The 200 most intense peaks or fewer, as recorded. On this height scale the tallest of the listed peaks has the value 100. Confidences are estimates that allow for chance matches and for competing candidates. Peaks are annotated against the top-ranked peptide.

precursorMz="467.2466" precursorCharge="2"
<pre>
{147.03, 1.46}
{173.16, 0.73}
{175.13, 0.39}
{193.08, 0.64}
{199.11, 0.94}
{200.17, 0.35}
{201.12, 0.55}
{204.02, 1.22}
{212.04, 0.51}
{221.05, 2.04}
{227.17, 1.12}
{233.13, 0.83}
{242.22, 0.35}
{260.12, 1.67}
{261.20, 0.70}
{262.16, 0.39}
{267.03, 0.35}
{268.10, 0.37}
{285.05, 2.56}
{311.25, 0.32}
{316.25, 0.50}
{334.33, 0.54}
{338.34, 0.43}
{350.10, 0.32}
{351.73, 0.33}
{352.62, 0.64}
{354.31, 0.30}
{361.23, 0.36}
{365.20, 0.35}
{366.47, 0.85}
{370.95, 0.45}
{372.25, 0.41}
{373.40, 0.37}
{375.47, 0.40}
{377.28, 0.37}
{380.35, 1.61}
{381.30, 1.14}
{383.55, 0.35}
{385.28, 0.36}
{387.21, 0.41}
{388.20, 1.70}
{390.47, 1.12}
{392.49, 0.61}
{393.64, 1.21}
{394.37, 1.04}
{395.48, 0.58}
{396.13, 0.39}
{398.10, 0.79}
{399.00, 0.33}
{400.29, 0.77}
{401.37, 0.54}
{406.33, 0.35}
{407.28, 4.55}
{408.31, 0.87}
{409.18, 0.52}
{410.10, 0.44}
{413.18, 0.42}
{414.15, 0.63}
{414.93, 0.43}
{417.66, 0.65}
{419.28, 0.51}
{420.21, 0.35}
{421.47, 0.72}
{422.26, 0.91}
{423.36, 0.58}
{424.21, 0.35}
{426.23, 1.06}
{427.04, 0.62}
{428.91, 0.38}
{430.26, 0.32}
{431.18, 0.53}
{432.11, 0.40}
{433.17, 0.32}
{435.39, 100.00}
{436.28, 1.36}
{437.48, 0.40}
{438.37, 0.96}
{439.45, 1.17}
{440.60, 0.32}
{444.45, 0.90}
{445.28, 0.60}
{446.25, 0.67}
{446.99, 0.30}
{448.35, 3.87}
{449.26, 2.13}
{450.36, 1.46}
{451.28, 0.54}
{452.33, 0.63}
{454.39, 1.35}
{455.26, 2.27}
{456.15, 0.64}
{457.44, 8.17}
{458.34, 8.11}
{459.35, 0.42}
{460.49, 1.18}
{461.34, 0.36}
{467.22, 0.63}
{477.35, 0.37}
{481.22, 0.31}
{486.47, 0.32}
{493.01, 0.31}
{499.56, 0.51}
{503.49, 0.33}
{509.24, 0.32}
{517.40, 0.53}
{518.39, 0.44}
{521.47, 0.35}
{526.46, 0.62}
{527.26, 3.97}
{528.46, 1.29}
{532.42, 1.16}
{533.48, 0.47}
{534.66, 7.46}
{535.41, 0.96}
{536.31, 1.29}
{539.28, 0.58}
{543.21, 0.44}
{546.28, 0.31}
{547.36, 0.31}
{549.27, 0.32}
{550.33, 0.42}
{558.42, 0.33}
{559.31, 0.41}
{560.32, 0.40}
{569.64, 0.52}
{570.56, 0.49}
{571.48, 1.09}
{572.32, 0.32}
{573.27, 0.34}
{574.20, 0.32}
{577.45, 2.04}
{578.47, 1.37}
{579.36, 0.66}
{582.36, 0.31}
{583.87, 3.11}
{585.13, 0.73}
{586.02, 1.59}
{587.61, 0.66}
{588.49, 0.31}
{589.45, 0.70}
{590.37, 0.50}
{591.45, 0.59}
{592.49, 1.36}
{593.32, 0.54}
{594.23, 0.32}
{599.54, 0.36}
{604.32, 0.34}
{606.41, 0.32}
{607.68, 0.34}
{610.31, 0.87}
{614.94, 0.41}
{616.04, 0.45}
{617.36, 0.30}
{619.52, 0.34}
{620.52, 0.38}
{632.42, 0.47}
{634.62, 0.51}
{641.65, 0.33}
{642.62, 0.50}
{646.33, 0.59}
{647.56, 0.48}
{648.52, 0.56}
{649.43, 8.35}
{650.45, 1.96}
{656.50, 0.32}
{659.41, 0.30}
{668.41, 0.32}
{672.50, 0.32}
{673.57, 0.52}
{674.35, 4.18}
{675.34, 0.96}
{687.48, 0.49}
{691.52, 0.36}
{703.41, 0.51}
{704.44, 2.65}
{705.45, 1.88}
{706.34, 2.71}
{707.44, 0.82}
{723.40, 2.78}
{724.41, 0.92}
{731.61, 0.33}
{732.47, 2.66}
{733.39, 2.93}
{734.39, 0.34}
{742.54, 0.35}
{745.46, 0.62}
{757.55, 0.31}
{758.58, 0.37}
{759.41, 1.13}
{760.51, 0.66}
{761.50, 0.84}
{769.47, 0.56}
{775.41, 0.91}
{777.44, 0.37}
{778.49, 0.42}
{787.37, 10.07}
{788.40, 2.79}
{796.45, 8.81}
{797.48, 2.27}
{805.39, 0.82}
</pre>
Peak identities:
407.28: y3
649.43: y5
796.45: y6
285.05: b2
527.26: b4
674.35: b5
787.37: b6
408.31: y3 isotope
528.46: b4 isotope
650.45: y5 isotope
675.34: b5 isotope
788.40: b6 isotope
797.48: y6 isotope
Suggested sequence: HM[Oxidation]LEFLK
Posterior probability: 99%
Chemical formula: C43H68N10O11S | Precursor mass error: -0.4 ppm | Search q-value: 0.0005 | Measured neutral mass: 932.479 Da | Residues the ladder does not order: L3-E4

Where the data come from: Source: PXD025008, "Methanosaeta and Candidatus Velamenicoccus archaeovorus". Enzyme: trypsin. The instrument was LTQ Orbitrap Velos, and the fragmentation method was CID. Low-resolution MS/MS; allow 0.5 m/z on fragment masses.